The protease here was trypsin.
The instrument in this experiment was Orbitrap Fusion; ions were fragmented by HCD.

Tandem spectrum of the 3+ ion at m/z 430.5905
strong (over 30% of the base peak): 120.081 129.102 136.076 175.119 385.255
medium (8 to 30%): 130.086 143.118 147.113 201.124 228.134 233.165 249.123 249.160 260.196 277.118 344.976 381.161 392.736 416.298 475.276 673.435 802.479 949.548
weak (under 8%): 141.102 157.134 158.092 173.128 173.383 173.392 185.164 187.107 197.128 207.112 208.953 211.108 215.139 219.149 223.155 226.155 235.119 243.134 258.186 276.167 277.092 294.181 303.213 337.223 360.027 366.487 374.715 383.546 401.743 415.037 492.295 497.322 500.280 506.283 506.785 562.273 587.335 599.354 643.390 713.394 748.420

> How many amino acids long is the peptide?
11 amino acid residues.

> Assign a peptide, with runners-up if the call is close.
- IQVFEGTVIKR, probability 99%

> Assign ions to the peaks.
* 175.119 = y1
* 303.213 = y2
* 416.298 = y3
* 258.186 = y4 2+
* 673.435 = y6
* 337.223 = y6 2+
* 802.479 = y7
* 401.743 = y7 2+
* 949.548 = y8
* 475.276 = y8 2+
* 158.092 = y1-NH3
* 392.736 = y7-H2O 2+
* 120.081 = immonium F

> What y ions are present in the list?
y1, y2, y3, y4, y6, y7 and y8.